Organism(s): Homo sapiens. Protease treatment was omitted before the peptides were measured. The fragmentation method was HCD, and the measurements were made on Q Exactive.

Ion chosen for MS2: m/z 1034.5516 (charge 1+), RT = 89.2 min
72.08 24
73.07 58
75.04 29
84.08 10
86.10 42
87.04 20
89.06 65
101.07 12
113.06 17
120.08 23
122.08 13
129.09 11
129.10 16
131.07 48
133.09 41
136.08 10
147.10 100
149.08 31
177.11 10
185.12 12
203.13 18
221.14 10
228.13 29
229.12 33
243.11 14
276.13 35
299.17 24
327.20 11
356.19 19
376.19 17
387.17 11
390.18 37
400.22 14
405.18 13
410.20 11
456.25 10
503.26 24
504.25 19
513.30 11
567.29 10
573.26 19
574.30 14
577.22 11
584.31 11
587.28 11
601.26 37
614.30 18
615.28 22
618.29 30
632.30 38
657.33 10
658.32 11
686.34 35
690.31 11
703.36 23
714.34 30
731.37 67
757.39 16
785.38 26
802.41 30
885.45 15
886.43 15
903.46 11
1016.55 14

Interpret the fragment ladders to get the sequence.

Taking the precursor at m/z 1034.5516 with its charge of 1+, we get a neutral mass of 1033.544 Da.

Beginning at a proton (1.007), read the b ions from the N-terminus:
b2 229.12: +228.11 = a gap that could be D + L/I, or E + V, or M + P
b3 376.19: +147.07 = F
b4 504.25: +128.06 = Q
b5 618.29: +114.04 = N
b6 731.37: +113.08 = L/I
b7 802.41: +71.04 = A
b8 903.46: +101.05 = T
MH+ less water exceeds the last b ion by 113.08, corresponding to L/I

Result: [228.11]FQNLATL, incomplete where a mass is shown. Read L as L or I.

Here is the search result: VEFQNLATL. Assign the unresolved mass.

228.11 Da is VE, whose residues add up to 228.111.
The whole peptide comes to 1033.544 Da, against 1033.544 measured.

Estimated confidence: very high
Ion assignments:
b2: 229.12
b3: 376.19
b4: 504.25
b5: 618.29
b6: 731.37
b7: 802.41
b8: 903.46
y5-H2O: 513.30
b5-NH3: 601.26
b6-NH3: 714.34
b7-NH3: 785.38
b8-H2O: 885.45
b8-NH3: 886.43
int(NLA): 299.17
int(QNL): 356.19
int(EFQ-H2O): 387.17
int(FQN): 390.18
int(NLAT): 400.22
int(EFQ): 405.18
int(FQNL): 503.26
imm. V: 72.08
imm. L/I: 86.10
imm. Q: 101.07
imm. F: 120.08